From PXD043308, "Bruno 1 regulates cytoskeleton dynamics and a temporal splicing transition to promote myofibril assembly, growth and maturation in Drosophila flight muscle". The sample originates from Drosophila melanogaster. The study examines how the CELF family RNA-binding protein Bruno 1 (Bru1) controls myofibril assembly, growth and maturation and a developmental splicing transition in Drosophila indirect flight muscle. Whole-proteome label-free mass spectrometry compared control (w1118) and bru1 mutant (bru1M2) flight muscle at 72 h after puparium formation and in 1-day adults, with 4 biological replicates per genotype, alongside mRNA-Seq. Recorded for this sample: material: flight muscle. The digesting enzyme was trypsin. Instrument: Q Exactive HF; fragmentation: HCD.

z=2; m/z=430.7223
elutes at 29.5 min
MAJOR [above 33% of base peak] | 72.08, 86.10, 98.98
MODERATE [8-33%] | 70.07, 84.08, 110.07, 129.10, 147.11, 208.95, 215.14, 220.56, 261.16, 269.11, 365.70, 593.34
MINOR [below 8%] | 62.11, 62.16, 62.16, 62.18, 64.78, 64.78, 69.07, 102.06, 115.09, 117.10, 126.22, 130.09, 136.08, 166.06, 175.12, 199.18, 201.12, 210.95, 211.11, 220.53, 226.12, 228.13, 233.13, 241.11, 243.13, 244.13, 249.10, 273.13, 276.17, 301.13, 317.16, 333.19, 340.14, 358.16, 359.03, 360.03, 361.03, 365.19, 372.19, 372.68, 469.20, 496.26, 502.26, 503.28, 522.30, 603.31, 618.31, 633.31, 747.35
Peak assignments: 147.11 (y1), 261.16 (y2), 503.28 (y4), 618.31 (y5), 747.35 (y6), 243.13 (b2), 358.16 (b3), 129.10 (y1-18), 130.09 (y1-17), 244.13 (y2-17), 372.19 (y3-18), 340.14 (b3-18), 215.14 (a2), 84.08 (immonium K-17), 86.10 (immonium L/I), 102.06 (immonium E)
Peptide: IEDLENK
Match confidence: 98%
Not ruled out: -
Modified residues: none
Precursor mass error: +1.5 ppm
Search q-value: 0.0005
Taxon: Drosophila melanogaster
Order taken from the database: L4-E5